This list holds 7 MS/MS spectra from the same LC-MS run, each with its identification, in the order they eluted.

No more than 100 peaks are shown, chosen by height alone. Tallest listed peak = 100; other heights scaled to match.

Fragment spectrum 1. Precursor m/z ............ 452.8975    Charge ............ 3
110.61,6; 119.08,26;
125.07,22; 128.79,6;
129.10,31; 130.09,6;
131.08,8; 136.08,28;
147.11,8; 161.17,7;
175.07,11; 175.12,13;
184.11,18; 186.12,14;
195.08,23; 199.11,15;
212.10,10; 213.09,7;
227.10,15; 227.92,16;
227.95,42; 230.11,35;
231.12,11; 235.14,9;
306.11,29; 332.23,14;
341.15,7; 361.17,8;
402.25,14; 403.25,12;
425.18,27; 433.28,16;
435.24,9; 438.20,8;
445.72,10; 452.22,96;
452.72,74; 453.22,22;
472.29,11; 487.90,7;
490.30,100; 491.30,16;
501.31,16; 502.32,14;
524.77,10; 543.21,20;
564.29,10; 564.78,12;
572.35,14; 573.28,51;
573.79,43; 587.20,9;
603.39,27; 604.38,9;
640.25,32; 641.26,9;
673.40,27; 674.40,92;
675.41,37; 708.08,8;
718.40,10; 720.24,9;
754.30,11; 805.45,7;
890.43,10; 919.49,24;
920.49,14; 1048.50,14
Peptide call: NPPENSDIGTGKK
Est. probability: 0.99
Monoisotopic mass: 1355.6681 Da | Bonds covered: 9 of 12 | Order taken from the database: N1-P2, S6-D7, G11-K12
Matched peaks: y1 = 147.11; y3 = 332.23; y4 = 433.28; y5 = 490.30; y6 = 603.39; y8 = 805.45; y9 = 919.49; y10²⁺ = 524.77; b2 = 212.10; b4 = 438.20; b7 = 754.30; y1-H2O = 129.10; y1-NH3 = 130.09; y5-H2O = 472.29; y11-H2O²⁺ = 564.29; y11-NH3²⁺ = 564.78; b2-NH3 = 195.08; a2 = 184.11; int. PEN = 341.15; int. PENSD = 543.21; int. PPENSD = 640.25; y5 isotope = 491.30; y6 isotope = 604.38; int. PPENSD isotope = 641.26; y9 isotope = 920.49
Apparently also in the isolation window: TQTAVVQR (2+, m/z 451.76): y1 = 175.12; b2 = 230.11; y3 = 402.25; y4 = 501.31; y5 = 572.35; y6 = 673.40

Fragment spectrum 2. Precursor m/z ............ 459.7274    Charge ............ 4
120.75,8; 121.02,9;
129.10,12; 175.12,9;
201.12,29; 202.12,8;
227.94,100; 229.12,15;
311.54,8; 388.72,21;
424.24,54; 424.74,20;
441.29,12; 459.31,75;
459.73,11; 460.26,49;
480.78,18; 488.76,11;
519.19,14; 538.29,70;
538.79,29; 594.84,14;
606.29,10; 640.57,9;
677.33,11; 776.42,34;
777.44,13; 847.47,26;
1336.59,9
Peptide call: AM(+15.99)ENGEIDLASEEKKR
Est. probability: 0.90
Monoisotopic mass: 1834.8731 Da | Bonds covered: 7 of 15 | Order taken from the database: A1-G5, S11-K15
Matched peaks: y1 = 175.12; y6 = 776.42; y6²⁺ = 388.72; y7 = 847.47; y7²⁺ = 424.24; y8²⁺ = 480.78; y9²⁺ = 538.29; y10²⁺ = 594.84; b5 = 519.19; int. ID-CO = 201.12; int. ID = 229.12; int. ID-CO isotope = 202.12; y7²⁺ isotope = 424.74; y9²⁺ isotope = 538.79

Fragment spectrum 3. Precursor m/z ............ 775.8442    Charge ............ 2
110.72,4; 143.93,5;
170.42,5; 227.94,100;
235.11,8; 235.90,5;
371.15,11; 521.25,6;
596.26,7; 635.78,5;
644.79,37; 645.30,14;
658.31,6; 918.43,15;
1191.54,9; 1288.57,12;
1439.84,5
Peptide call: DFPGSEPYHSAESK
Est. probability: 0.90
Monoisotopic mass: 1549.6685 Da | Bonds covered: 5 of 13 | Order taken from the database: D1-F2, G4-E6, P7-Y8, S10-K14
Matched peaks: y5 = 521.25; y6 = 658.31; y8 = 918.43; y11 = 1191.54; y11²⁺ = 596.26; y12 = 1288.57; y12²⁺ = 644.79; y12-H2O²⁺ = 635.78; a2 = 235.11; int. PGSE = 371.15; y12²⁺ isotope = 645.30

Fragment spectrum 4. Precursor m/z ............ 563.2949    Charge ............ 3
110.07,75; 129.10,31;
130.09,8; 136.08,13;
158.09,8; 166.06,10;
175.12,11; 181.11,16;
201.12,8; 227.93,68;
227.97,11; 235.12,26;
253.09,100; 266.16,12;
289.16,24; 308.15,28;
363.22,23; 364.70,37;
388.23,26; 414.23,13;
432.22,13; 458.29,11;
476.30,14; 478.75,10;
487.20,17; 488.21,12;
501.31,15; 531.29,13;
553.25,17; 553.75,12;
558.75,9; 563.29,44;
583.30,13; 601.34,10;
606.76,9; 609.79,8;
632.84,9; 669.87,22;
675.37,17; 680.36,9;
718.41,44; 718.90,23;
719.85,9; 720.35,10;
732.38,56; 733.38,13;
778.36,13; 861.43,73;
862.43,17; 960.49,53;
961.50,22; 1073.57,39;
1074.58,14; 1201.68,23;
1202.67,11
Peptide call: HDPHKLVEGC(+57.02)LIGGR
Est. probability: 0.99
Monoisotopic mass: 1686.8624 Da | Bonds covered: 10 of 14 | Order taken from the database: H1-D2, C10-I12
Matched peaks: y1 = 175.12; y3 = 289.16; y6 = 675.37; y7 = 732.38; y8 = 861.43; y9 = 960.49; y11 = 1201.68; y11²⁺ = 601.34; y12²⁺ = 669.87; y13²⁺ = 718.41; b2 = 253.09; b4 = 487.20; b5²⁺ = 308.15; b6²⁺ = 364.70; b7²⁺ = 414.23; b8²⁺ = 478.75; y1-NH3 = 158.09; int. PH = 235.12; int. HK = 266.16; int. PHK = 363.22; int. PHKL = 476.30; imm. H = 110.07; y7 isotope = 733.38; y8 isotope = 862.43; y9 isotope = 961.50; y11 isotope = 1202.67

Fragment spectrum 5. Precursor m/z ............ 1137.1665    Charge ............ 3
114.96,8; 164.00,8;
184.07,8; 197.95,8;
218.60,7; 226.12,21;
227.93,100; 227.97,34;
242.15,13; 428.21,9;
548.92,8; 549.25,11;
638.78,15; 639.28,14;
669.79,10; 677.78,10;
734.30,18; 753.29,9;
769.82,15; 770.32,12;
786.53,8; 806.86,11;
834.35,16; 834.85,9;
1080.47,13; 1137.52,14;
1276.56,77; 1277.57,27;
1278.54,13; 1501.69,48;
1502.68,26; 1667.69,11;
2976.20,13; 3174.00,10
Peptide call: LQGEHSQNGEEEEAEIQPQPDGEESISDAEK
Est. probability: 0.90
Monoisotopic mass: 3408.4713 Da | Bonds covered: 10 of 30 | Order taken from the database: L1-Q2, G3-E4, H5-E10, I16-Q17, P18-Q19, P20-I26, S27-K31
Matched peaks: y5 = 549.25; y12 = 1276.56; y12²⁺ = 638.78; y14 = 1501.69; b2 = 242.15; b4 = 428.21; b10 = 1080.47; b12²⁺ = 669.79; b13²⁺ = 734.30; b14²⁺ = 769.82; b15 = 1667.69; b15²⁺ = 834.35; y15-NH3²⁺ = 806.86; int. QP = 226.12; y12²⁺ isotope = 639.28; b14²⁺ isotope = 770.32; b15²⁺ isotope = 834.85; y12 isotope = 1277.57; y14 isotope = 1502.68

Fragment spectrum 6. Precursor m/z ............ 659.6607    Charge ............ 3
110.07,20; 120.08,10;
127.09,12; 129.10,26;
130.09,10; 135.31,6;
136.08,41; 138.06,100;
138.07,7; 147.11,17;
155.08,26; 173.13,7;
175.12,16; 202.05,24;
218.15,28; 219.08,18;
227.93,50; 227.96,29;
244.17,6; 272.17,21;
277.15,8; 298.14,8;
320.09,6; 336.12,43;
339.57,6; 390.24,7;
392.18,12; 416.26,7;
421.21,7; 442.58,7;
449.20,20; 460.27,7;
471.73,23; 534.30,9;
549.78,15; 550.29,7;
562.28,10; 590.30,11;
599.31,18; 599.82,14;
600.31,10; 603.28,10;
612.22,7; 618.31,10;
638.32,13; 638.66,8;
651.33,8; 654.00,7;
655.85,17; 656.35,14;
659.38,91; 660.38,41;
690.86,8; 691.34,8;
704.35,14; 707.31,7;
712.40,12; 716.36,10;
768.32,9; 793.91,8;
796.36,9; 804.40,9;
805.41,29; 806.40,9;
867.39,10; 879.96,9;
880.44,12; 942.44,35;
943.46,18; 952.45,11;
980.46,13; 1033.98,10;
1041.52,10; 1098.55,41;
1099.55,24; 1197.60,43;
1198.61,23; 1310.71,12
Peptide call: AM(+15.99)GDYLIVGVHTDEEIAK
Est. probability: 0.99
Monoisotopic mass: 1975.9561 Da | Bonds covered: 13 of 17 | Order taken from the database: A1-M2, G3-D4, D13-E14, E15-I16
Matched peaks: y1 = 147.11; y2 = 218.15; y4 = 460.27; y6 = 704.35; y7 = 805.41; y8 = 942.44; y8²⁺ = 471.73; y9 = 1041.52; y10 = 1098.55; y10²⁺ = 549.78; y11 = 1197.60; y11²⁺ = 599.31; y12 = 1310.71; y12²⁺ = 655.85; y13²⁺ = 712.40; y14²⁺ = 793.91; y16²⁺ = 879.96; b2 = 219.08; y1-H2O = 129.10; y1-NH3 = 130.09; y11-H2O²⁺ = 590.30; b2-CH4SO = 155.08; b6-CH4SO = 603.28; b7-CH4SO = 716.36; parent-NH3³⁺ = 654.00; int. M(+15.99)GD = 320.09; int. GDY = 336.12; int. YLI = 390.24; int. DYL = 392.18; int. GDYL = 449.20; imm. H = 110.07; imm. Y = 136.08; y12²⁺ isotope = 656.35; y10 isotope = 1099.55; y11 isotope = 1198.61

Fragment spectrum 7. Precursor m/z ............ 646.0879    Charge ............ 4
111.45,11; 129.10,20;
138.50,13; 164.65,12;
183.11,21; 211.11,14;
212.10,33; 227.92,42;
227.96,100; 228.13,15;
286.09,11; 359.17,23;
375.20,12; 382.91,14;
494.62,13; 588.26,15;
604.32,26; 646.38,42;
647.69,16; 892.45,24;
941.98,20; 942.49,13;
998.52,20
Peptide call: LNPNFLVDFGKEPLGPALAHEM(+15.99)R
Est. probability: 0.90
Monoisotopic mass: 2580.3159 Da | Bonds covered: 6 of 22 | Order taken from the database: L1-N2, P3-F5, D8-E12, P13-A19, H20-R23
Matched peaks: y4 = 588.26; y11²⁺ = 604.32; y16²⁺ = 892.45; y17²⁺ = 941.98; y18²⁺ = 998.52; b2 = 228.13; b2-NH3 = 211.11; int. PNF = 359.17; int. NFL = 375.20; y17²⁺ isotope = 942.49

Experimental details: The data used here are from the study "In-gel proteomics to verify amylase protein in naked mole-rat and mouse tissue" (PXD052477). The study covers Mus musculus and Heterocephalus glaber. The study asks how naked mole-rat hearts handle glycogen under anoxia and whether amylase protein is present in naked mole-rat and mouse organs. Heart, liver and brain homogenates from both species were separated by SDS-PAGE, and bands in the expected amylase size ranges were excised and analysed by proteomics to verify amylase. Experimental condition: extract: in-gel tryptic digest. The peptides result from digestion with trypsin. For these measurements the instrument was Orbitrap Exploris 480 and fragmentation was done by HCD.